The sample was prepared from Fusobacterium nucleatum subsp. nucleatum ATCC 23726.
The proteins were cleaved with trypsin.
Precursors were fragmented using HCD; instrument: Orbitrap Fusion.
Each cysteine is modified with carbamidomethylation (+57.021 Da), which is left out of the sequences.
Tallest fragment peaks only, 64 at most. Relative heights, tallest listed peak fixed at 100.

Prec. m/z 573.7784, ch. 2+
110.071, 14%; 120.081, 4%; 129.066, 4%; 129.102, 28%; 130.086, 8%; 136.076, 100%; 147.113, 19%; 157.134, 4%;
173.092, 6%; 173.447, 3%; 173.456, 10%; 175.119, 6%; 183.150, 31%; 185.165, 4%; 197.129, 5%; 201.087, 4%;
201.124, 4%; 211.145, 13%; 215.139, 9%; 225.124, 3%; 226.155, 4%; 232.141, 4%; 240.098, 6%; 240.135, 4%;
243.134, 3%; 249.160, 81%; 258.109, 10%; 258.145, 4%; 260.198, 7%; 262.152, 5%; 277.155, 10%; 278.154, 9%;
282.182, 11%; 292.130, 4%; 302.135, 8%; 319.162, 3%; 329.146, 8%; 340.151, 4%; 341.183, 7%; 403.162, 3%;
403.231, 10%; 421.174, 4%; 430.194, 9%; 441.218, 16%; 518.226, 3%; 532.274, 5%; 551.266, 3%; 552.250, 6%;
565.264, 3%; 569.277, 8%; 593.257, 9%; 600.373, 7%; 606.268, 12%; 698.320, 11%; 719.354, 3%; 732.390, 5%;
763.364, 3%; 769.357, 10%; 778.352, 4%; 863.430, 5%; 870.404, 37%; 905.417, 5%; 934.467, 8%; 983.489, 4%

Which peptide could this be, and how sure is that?
YITAEQYMK
Certainty: 0.99

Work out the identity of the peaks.
147.11 [y1]; 278.15 [y2]; 441.22 [y3]; 569.28 [y4]; 698.32 [y5]; 769.36 [y6]; 870.40 [y7]; 983.49 [y8]; 277.16 [b2]; 129.10 [y1-18]; 130.09 [y1-17]; 551.27 [y4-18]; 552.25 [y4-17]; 249.16 [a2]; 565.26 [parent-17^2]; 173.09 [internal-TA]; 197.13 [internal-IT-18]; 201.09 [internal-AE]; 215.14 [internal-IT]; 240.10 [internal-EQ-18]; 258.11 [internal-EQ]; 292.13 [internal-QY]; 302.14 [internal-TAE]; 329.15 [internal-AEQ]; 403.16 [internal-EQY-18]; 421.17 [internal-EQY]; 430.19 [internal-TAEQ]; 136.08 [imm(Y)]

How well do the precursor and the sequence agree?
The calculated m/z equals 573.7786; accordingly, the error equals -0.4 ppm.

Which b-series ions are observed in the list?
b2.

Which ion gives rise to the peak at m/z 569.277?
m/z 569.277 = y4; the last 4 residues (QYMK), charge 1+.

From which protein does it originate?
Uncharacterized protein (HMPREF0397_0561, D5RBH6), residues 113 to 121.